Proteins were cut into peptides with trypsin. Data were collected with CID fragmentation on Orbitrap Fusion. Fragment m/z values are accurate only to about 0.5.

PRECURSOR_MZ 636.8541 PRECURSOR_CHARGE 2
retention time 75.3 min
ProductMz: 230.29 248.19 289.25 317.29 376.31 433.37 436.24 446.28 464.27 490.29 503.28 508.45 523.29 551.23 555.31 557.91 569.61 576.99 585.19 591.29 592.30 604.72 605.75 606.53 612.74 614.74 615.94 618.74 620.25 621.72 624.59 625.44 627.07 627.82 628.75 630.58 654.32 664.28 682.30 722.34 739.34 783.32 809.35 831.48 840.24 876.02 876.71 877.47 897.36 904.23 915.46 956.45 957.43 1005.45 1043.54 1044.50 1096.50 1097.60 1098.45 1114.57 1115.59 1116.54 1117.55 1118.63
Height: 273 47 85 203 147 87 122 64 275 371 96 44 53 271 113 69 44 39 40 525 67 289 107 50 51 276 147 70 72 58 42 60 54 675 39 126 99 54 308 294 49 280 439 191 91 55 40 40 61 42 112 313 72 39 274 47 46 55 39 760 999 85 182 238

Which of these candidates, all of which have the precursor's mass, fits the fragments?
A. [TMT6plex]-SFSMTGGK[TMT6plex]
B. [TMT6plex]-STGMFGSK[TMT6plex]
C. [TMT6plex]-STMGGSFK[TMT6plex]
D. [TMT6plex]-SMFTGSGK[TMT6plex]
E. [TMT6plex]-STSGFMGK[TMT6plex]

The answer is A.

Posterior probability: 99%
Marked peaks: {"parent-H2O++": 627.82, "y4": 591.29, "y6": 809.35, "y3": 490.29, "y7": 956.45, "b4": 682.30, "y5": 722.34, "b5": 783.32, "b2": 464.27, "b3": 551.23, "b1": 317.29, "y1": 376.31, "a2": 436.24, "a4": 654.32, "b6": 840.24, "y2": 433.37, "a1": 289.25, "y7 M+1": 957.43, "y4 M+1": 592.30, "b2-H2O": 446.28, "b7": 897.36, "b4-H2O": 664.28, "a3": 523.29}